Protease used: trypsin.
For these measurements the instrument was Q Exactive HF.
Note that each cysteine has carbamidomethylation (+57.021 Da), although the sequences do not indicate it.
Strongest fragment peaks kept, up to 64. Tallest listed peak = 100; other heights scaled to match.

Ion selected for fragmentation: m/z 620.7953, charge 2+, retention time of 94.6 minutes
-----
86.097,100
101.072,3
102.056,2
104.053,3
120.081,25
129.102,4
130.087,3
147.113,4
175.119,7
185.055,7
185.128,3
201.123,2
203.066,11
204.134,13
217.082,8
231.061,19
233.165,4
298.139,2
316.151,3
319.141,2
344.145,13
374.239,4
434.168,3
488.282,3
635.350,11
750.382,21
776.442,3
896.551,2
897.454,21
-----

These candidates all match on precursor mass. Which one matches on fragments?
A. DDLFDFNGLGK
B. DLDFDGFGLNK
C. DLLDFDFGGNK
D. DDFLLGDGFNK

Best fit: A
Ion matches (b and y): 9 for A, 6 for B, 1 for C and 3 for D.

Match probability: 99%
Fragment annotation:
m/z 86.097: imm(L/I)
m/z 120.081: imm(F)
m/z 750.382: y7
m/z 897.454: y8
m/z 231.061: b2
m/z 204.134: y2
m/z 344.145: b3
m/z 203.066: a2
m/z 635.350: y6
m/z 374.239: y4
m/z 129.102: y1-H2O
m/z 147.113: y1
m/z 316.151: a3
m/z 130.087: y1-NH3
m/z 434.168: int DFNG
m/z 488.282: y5
m/z 319.141: int FNG